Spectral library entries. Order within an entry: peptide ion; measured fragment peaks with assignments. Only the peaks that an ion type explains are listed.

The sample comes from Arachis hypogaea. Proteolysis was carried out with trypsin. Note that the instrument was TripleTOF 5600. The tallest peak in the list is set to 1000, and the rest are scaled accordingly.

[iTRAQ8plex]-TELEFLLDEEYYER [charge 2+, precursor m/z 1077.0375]
136.0761 (rel. 501) (immonium Y),
175.1193 (rel. 1000) (y1),
304.1630 (rel. 881) (y2),
406.2563 (rel. 385) (b1),
507.3022 (rel. 395) (a2),
535.2970 (rel. 626) (b2),
630.2865 (rel. 331) (y4),
648.3911 (rel. 398) (b3),
759.3409 (rel. 351) (y5),
924.5148 (rel. 387) (b5),
1037.5791 (rel. 491) (b6),
1068.5206 (rel. 252) (p-NH3(2+)),
1229.5929 (rel. 372) (y9),
1376.6348 (rel. 376) (y10)
Est. probability: 0.99

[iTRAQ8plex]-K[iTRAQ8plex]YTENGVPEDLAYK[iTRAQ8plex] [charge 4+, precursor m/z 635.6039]
136.0753 (rel. 616) (immonium Y),
305.2117 (rel. 222) (tag ion),
307.6945 (rel. 44) (y2(2+)),
324.1203 (rel. 56) (PED-H2O internal),
342.1312 (rel. 1000) (PED internal),
450.7923 (rel. 83) (b2(2+)),
451.3179 (rel. 907) (y1),
565.8480 (rel. 81) (b4(2+)),
614.3817 (rel. 749) (y2),
651.3621 (rel. 99) (b6(2+)),
685.4099 (rel. 238) (y3),
700.8912 (rel. 60) (b7(2+)),
737.5101 (rel. 182) (b1),
872.5887 (rel. 45) (a2),
983.6071 (rel. 43) (b3-H2O),
1001.6209 (rel. 72) (b3),
1102.6616 (rel. 54) (a4),
1130.6530 (rel. 146) (b4),
1383.7698 (rel. 36) (b7-NH3)
Est. probability: 0.90

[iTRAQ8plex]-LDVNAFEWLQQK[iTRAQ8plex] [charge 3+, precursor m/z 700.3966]
159.0919 (rel. 1000) (immonium W),
418.3015 (rel. 395) (b1),
505.3276 (rel. 102) (a2),
533.3328 (rel. 478) (b2),
604.4047 (rel. 127) (a3),
632.3945 (rel. 118) (b3),
689.4276 (rel. 98) (y3-H2O),
690.3988 (rel. 79) (y3-NH3),
746.4394 (rel. 296) (b4),
817.4728 (rel. 140) (b5),
820.5187 (rel. 108) (y4),
936.5520 (rel. 117) (a6),
964.5375 (rel. 276) (b6),
1006.5855 (rel. 74) (y5),
1093.5687 (rel. 301) (b7),
1279.6570 (rel. 78) (b8)
Est. probability: 0.99

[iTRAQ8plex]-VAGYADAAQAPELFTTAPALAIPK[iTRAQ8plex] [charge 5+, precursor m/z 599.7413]
136.0764 (rel. 304) (immonium Y),
141.1021 (rel. 147) (AP-CO internal),
159.0768 (rel. 62) (AD-CO internal),
169.0982 (rel. 240) (AP internal),
187.0726 (rel. 79) (AD internal),
199.1081 (rel. 99) (PE-CO internal),
227.1043 (rel. 243) (PE internal),
240.1355 (rel. 46) (APA internal),
258.1090 (rel. 62) (ADA internal),
271.1417 (rel. 48) (AAQ internal),
282.1828 (rel. 160) (PAL internal),
298.1418 (rel. 58) (APE internal),
305.2136 (rel. 157) (tag ion),
353.2212 (rel. 121) (APAL internal),
376.2840 (rel. 77) (a1),
404.2786 (rel. 414) (b1),
411.2268 (rel. 22) (APEL internal),
451.3192 (rel. 453) (y1),
475.3170 (rel. 222) (b2),
487.2590 (rel. 47) (PELF internal),
531.3411 (rel. 27) (y2-NH3),
532.3391 (rel. 404) (b3),
548.3714 (rel. 1000) (y2),
667.4061 (rel. 27) (a4),
695.4076 (rel. 247) (b4),
766.4417 (rel. 60) (b5),
881.4646 (rel. 408) (b6),
952.5068 (rel. 75) (b7),
1023.5588 (rel. 94) (b8),
1151.5951 (rel. 39) (b9),
1222.6233 (rel. 68) (b10)
Est. probability: 0.99

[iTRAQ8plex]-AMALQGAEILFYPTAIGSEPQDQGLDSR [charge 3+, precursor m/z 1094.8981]
136.0780 (rel. 324) (immonium Y),
175.1202 (rel. 285) (y1),
258.1099 (rel. 191) (GAE internal),
262.1523 (rel. 1000) (y2),
305.2148 (rel. 250) (tag ion),
329.1725 (rel. 188) (y6-H2O(2+)),
341.1452 (rel. 229) (PQD internal),
376.2489 (rel. 496) (b1),
377.1788 (rel. 208) (y3),
507.2848 (rel. 344) (b2),
530.2618 (rel. 162) (y5-NH3),
547.2910 (rel. 191) (y5),
578.3242 (rel. 631) (b3),
658.3162 (rel. 190) (y6-NH3),
675.3323 (rel. 345) (y6),
691.4022 (rel. 525) (b4),
819.4778 (rel. 496) (b5),
876.4928 (rel. 419) (b6),
947.5327 (rel. 498) (b7),
1015.4807 (rel. 613) (y9),
1076.5735 (rel. 899) (b8),
1144.5089 (rel. 169) (y10),
1189.6388 (rel. 590) (b9),
1231.5651 (rel. 154) (y11),
1288.5830 (rel. 344) (y12),
1302.7560 (rel. 326) (b10),
1401.6469 (rel. 209) (y13)
Est. probability: 0.99